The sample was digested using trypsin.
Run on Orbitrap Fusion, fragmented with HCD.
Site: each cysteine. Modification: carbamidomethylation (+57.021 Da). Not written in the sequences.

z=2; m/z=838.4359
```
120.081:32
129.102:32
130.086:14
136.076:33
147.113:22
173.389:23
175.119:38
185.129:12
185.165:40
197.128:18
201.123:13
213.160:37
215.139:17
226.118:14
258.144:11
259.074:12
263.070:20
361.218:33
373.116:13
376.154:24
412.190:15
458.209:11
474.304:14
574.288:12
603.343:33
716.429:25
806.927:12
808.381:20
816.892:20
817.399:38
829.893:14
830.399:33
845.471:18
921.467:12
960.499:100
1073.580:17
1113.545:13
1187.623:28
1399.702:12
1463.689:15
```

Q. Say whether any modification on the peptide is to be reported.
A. Yes, list oxidation on M4.

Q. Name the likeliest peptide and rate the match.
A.
1) VLEM[Oxidation]NIDELELSVR, 0.99

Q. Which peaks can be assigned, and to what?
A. 175.119 y1, 361.218 y3, 474.304 y4, 603.343 y5, 716.429 y6, 845.471 y7, 960.499 y8, 1073.580 y9, 1187.623 y10, 1463.689 y12, 213.160 b2, 1399.702 y12-CH4SO, 185.165 a2, 201.123 int LS